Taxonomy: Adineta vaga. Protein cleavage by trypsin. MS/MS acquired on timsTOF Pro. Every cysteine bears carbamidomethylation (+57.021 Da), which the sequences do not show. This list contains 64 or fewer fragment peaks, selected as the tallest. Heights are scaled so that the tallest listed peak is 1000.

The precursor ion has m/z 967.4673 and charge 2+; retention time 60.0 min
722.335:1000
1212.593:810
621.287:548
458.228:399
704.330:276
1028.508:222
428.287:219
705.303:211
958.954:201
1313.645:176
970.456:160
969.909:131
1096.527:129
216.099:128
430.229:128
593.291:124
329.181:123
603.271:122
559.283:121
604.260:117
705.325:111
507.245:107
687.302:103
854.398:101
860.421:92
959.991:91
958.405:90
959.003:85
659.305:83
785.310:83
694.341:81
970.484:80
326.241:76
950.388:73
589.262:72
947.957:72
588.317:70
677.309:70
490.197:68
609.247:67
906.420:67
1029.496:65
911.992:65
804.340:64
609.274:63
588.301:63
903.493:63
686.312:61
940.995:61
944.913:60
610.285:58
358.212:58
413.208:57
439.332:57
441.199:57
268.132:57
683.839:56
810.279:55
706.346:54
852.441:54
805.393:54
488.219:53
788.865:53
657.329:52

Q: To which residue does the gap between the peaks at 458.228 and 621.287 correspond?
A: Between the peaks lies a gap of 163.059, matching tyrosine (Y), for which the residue mass is 163.063.

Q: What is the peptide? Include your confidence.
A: TNIEYTPSPDDLCPIAK - very high

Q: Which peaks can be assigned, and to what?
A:
ion	m/z
b6	722.335
y11	1212.593
b5	621.287
b4	458.228
b6-H2O	704.330
y9	1028.508
y4	428.287
b6-NH3	705.303
prec-NH3^2+	958.954
y12	1313.645
b2	216.099
a4	430.229
a5	593.291
b3	329.181
b5-H2O	603.271
b5-NH3	604.260
int. IEYT	507.245
a6	694.341
y5	588.317
b8	906.420
b4-NH3	441.199
y12^2+	657.329

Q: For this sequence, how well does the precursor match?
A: Since the calculated m/z is 967.4642, the error works out to +3.2 ppm.

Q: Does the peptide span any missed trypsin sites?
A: Zero.

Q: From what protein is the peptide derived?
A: Guanylate kinase/L-type calcium channel beta subunit domain-containing protein (EDS130_LOCUS1832, A0A813NX78, Adineta ricciae), residues 127 to 143; it is shared, with other genes numbering 1.